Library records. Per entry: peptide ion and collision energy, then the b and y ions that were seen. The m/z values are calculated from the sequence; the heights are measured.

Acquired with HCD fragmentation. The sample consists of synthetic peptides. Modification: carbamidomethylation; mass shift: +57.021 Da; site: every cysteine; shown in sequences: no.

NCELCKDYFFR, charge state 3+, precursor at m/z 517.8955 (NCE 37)
175.119[38] <y1>
235.132[4] <y3++>
275.081[17] <b2>
322.187[51] <y2>
403.170[8] <b6++>
404.123[6] <b3>
438.224[14] <y6++>
469.256[81] <y3>
518.239[54] <y7++>
574.781[20] <y8++>
632.319[96] <y4>
639.303[5] <y9++>
719.318[4] <y10++>
747.346[100] <y5>
875.441[42] <y6>
1035.472[26] <y7>
1148.556[6] <y8>

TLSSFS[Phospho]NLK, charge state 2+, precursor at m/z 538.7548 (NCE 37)
147.113[62] <y1>
215.139[100] <b2>
260.197[26] <y2>
302.171[9] <b3>
374.240[23] <y3>
541.238[10] <y4>
775.339[7] <y6>
862.371[26] <y7>

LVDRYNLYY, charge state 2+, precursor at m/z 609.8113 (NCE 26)
182.081[44] <y1>
213.160[13] <b2>
345.145[31] <y2>
381.201[4] <b6++>
437.743[10] <b7++>
484.288[3] <b4>
519.274[7] <b8++>
553.269[2] <y8++>
647.351[2] <b5>
761.394[20] <b6>
874.478[100] <b7>
891.436[2] <y6>
1006.463[60] <y7>
1037.542[52] <b8>
1105.531[9] <y8>

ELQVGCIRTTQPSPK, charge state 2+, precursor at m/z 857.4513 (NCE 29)
147.113[7] <y1>
243.134[8] <b2>
244.166[100] <y2>
331.198[5] <y3>
371.193[32] <b3>
428.250[50] <y4>
470.261[6] <b4>
527.282[3] <b5>
622.824[11] <y11++>
643.830[3] <b11++>
672.359[14] <y12++>
692.356[3] <b12++>
736.388[34] <y13++>
758.404[4] <y7>
784.398[6] <b14++>
792.930[18] <y14++>
914.505[14] <y8>
956.498[11] <b8>
1027.589[3] <y9>
1057.546[3] <b9>
1158.594[8] <b10>
1187.620[7] <y10>
1244.642[45] <y11>
1286.652[68] <b11>
1343.710[28] <y12>
1470.737[55] <b13>

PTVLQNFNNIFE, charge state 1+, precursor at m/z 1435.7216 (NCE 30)
199.108[25] <b2>
298.176[77] <b3>
411.260[52] <b4>
539.319[100] <b5>
653.362[66] <b6>
800.430[70] <b7>
914.473[53] <b8>
1028.516[88] <b9>
1141.600[72] <b10>

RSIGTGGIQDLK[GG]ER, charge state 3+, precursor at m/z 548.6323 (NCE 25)
175.119[5] <y1>
273.653[2] <y3++>
286.661[3] <b6++>
304.162[14] <y2>
315.172[9] <b7++>
330.195[7] <y4++>
357.224[3] <b3>
371.714[10] <b8++>
387.709[6] <y5++>
414.246[2] <b4>
435.743[4] <b9++>
451.738[19] <y6++>
493.257[12] <b10++>
508.280[5] <y7++>
515.294[7] <b5>
536.791[2] <y8++>
546.299[35] <y3>
549.799[1] <b11++>
565.302[1] <y9++>
572.315[8] <b6>
629.337[100] <b7>
659.383[23] <y4>
670.868[4] <b12++>
735.389[2] <b13++>
742.421[56] <b8>
774.410[67] <y5>
870.479[7] <b9>
902.469[48] <y6>
985.506[13] <b10>
1098.590[3] <b11>

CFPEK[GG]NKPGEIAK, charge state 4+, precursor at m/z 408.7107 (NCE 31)
147.113[38] <y1>
166.121[2] <y3++>
218.150[32] <y2>
307.679[35] <y6++>
308.106[36] <b2>
331.234[17] <y3>
340.164[4] <b7+++>
371.727[8] <y7++>
405.159[10] <b3>
428.748[17] <y8++>
442.245[40] <y11+++>
460.277[6] <y4>
491.268[5] <y12+++>
517.298[23] <y5>
549.817[8] <y9++>
614.351[100] <y6>
662.865[6] <y11++>
742.446[3] <y7>
856.489[6] <y8>

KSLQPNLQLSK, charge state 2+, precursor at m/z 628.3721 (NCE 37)
147.113[30] <y1>
216.134[28] <b2>
234.145[62] <y2>
329.218[12] <b3>
334.690[9] <b6++>
347.229[27] <y3>
391.232[10] <b7++>
400.237[3] <y7++>
455.261[5] <b8++>
457.277[25] <b4>
475.287[19] <y4>
588.372[14] <y5>
668.373[17] <b6>
702.414[8] <y6>
781.457[22] <b7>
799.467[100] <y7>
909.515[23] <b8>
927.526[3] <y8>
1022.599[5] <b9>
1040.610[8] <y9>
1109.631[2] <b10>
1127.642[12] <y10>

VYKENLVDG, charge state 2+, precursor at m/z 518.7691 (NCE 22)
191.066[100] <y2>
263.139[24] <b2>
290.135[14] <y3>
374.205[15] <b6++>
391.234[3] <b3>
403.219[2] <y4>
423.740[24] <b7++>
481.253[68] <b8++>
520.277[4] <b4>
634.320[6] <b5>
646.304[2] <y6>
747.404[77] <b6>
774.399[54] <y7>
846.472[94] <b7>
937.463[27] <y8>